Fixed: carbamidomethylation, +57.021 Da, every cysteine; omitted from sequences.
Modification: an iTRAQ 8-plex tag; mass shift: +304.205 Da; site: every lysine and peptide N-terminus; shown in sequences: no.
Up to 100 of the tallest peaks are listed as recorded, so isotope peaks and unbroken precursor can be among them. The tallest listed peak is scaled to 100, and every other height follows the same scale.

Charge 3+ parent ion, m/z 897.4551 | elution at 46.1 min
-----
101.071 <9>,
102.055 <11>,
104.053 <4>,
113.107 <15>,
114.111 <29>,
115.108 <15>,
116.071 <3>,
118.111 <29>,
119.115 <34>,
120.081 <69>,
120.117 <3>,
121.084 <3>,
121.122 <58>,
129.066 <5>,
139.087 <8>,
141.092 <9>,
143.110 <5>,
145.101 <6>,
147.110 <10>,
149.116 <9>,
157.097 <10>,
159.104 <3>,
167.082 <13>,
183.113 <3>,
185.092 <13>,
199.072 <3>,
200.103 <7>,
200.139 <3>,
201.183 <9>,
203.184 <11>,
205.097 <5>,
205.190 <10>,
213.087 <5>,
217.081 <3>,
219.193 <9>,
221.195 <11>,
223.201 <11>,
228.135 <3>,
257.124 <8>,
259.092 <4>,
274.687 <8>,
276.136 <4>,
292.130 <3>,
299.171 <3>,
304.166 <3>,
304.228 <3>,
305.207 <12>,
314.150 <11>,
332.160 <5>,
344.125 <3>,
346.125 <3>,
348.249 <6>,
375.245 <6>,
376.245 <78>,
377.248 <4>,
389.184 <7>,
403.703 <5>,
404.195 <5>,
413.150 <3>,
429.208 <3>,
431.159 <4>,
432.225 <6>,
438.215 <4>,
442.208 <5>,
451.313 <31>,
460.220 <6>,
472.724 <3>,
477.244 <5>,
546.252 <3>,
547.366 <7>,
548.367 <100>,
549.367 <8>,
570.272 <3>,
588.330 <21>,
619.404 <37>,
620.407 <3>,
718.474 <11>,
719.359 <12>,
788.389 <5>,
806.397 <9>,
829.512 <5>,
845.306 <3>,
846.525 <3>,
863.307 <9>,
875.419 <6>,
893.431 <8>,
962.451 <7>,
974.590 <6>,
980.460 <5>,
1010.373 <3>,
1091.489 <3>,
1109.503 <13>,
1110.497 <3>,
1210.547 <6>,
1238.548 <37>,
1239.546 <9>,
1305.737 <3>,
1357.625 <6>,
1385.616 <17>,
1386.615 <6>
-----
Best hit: APDMSSSEEFPSFGAQVAPK, very high
Mods: only the fixed ones
Elemental formula: C105[13C]14H184N28[15N]2O38S
Precursor mass error: -3.1 ppm
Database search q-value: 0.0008
Observed mass: 2689.343 Da
Order not shown by the fragments: P2-D3, P11-F13, G14-A15
Ion assignments: imm. Q (101.071) | imm. E (102.055) | imm. M (104.053) | reporter ion (113.107) | reporter ion (114.111) | reporter ion (115.108) | reporter ion (118.111) | reporter ion (119.115) | reporter ion (120.117) | reporter ion (121.122) | int GA (129.066) | int PS-CO (157.097) | int PS-H2O (167.082) | int PS (185.092) | int SE-H2O (199.072) | int AQ (200.103) | int QV-CO (200.139) | int FG (205.097) | int PD (213.087) | int SE (217.081) | int QV (228.135) | int GAQ (257.124) | int EE (259.092) | y2^2+ (274.687) | int SFG (292.130) | int AQV (299.171) | int FPS-H2O (314.150) | int FPS (332.160) | int PDM (344.125) | int SEE (346.125) | a1 (348.249) | b1 (376.245) | b1 isotope (377.248) | int PDMS (431.159) | y1 (451.313) | int PSFGA (460.220) | y2 (548.367) | y2 isotope (549.367) | b3 (588.330) | y3 (619.404) | y3 isotope (620.407) | y4 (718.474) | b4 (719.359) | b5-H2O (788.389) | b5 (806.397) | y5-NH3 (829.512) | y5 (846.525) | b6-H2O (875.419) | b6 (893.431) | b7-H2O (962.451) | y7 (974.590) | b7 (980.460) | b8-H2O (1091.489) | b8 (1109.503) | a9 (1210.547) | b9 (1238.548) | b9 isotope (1239.546) | y10 (1305.737) | a10 (1357.625) | b10 (1385.616) | b10 isotope (1386.615)

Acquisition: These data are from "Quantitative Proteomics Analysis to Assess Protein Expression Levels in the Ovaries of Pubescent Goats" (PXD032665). Sample: Capra hircus. Sample conditions: strain: Anhui white goat; material: ovary; itraq mix: prepubertal and pubertal ovaries. The protease used was trypsin. Spectra from Q Exactive HF.